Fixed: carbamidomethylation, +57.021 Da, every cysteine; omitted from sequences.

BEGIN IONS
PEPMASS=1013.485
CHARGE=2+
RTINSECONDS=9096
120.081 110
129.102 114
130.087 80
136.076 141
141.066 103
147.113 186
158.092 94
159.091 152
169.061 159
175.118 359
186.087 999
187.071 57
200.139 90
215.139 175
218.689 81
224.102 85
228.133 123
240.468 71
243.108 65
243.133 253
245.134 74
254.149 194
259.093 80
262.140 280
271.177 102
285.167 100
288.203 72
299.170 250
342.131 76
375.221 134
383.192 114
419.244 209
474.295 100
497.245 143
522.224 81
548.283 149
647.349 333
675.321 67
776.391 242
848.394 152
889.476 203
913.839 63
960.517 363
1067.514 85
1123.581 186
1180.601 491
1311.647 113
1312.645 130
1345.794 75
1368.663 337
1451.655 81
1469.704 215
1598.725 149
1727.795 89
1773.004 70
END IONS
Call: ANLEETGMGYALEVEMIR
Assignment confidence: firm
Modifications: none
Formula: C86H140N22O30S2
Monoisotopic mass: 2024.9547 Da
Share of listed intensity explained: 66%
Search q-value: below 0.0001
Source protein: TIM-barrel domain-containing protein (PMI0151, B4EU89)
Protein positions: 132-149
Protein's organism: Proteus mirabilis
Observed mass: 2024.955 Da
Residues whose order the peaks leave open: A1-N2
Fragment ions:
186.09 b2
1180.60 y10
960.52 y8
175.12 y1
1368.66 y12
647.35 y5
243.13 internal-LE
299.17 b3
776.39 y6
1469.70 y13
419.24 y3
889.48 y7
1123.58 y9
215.14 internal-LE-CO
169.06 b2-NH3
548.28 y4
136.08 imm. Y
1312.65 y11 isotope
228.13 internal-NL
1311.65 y11
271.18 a3
158.09 a2
200.14 internal-NL-CO
1727.80 y15
259.09 internal-EE
245.13 internal-MI
288.20 y2

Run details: The study covers Candida albicans and Proteus mirabilis HI4320. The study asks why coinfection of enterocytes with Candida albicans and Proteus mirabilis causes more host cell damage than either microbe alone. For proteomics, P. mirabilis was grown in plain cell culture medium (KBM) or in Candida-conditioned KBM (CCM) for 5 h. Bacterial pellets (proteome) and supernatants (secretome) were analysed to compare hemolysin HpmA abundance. Sample details: strain: HI4320; medium: KBM cell culture medium; treatment: none (unconditioned medium); time: 5 h. The peptides come from proteins digested with trypsin. MS instrument: Q Exactive HF.